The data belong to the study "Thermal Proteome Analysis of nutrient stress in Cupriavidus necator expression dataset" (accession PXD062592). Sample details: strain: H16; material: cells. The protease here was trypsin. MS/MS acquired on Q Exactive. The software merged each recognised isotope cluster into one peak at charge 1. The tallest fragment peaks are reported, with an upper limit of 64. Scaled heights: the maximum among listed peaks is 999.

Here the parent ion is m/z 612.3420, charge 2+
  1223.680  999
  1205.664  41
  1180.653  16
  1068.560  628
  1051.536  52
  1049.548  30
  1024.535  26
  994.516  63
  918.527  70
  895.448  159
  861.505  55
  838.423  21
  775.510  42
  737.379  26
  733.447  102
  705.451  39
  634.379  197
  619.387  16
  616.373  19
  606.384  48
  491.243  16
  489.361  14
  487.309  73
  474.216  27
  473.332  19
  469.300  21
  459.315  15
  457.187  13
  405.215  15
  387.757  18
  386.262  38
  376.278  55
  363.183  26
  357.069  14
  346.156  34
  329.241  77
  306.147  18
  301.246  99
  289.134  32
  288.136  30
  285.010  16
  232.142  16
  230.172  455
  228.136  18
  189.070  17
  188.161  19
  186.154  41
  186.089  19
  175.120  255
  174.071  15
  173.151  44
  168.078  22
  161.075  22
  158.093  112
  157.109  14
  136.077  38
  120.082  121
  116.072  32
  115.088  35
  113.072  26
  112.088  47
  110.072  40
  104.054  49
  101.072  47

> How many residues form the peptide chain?
9 residues.

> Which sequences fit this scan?
(+229.16)-VGTFVQGMR 99%

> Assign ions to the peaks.
y1 = 175.120, y3 = 363.183, y4 = 491.243, y6 = 737.379, y7 = 838.423, y8 = 895.448, b1 = 329.241, b2 = 386.262, b3 = 487.309, b4 = 634.379, b5 = 733.447, b6 = 861.505, b7 = 918.527, y1-H2O = 157.109, y1-NH3 = 158.093, y2-NH3 = 289.134, y3-NH3 = 346.156, y4-NH3 = 474.216, b3-H2O = 469.300, b4-H2O = 616.373, a1 = 301.246, a3 = 459.315, a4 = 606.384, a5 = 705.451, precursor = 1223.680, int. GTF-H2O = 288.136, int. GTF = 306.147, int. GTFV = 405.215, imm. Q = 101.072, imm. M = 104.054, imm. R-NH3 = 112.088, imm. F = 120.082, intact tag = 230.172

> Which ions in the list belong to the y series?
y1, y3, y4, y6, y7 and y8.